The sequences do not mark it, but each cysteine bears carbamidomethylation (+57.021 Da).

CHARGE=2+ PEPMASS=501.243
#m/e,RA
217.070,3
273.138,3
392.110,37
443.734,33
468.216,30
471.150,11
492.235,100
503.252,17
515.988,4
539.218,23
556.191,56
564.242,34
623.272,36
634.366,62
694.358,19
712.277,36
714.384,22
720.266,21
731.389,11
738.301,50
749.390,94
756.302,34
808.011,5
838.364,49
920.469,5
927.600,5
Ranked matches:
1. DHDTLSSVK, 0.95
Matched intensity: 52% | Bond coverage: 4 of 8 | Protein: Deubiquitination-protection protein dph1 (PDIGIT_LOCUS12926, A0A9W4USX6) | Protein positions: 67-75 | Neutral mass: 1000.471 Da | Order not fixed by the main ion series: T4-S7, V8-K9
Marked peaks:
y8++	443.734
parent-H2O++	492.235
b5-H2O	564.242
y6	634.366
y7-H2O	731.389
b7-H2O	738.301
y7	749.390
b7	756.302

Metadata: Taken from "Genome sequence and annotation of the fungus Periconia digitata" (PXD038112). The biological source of the sample is Periconia digitata. The sample: strain: Y3 (CNCM I-4278); material: mycelium. Protein cleavage by trypsin. Analysis was carried out on timsTOF Pro.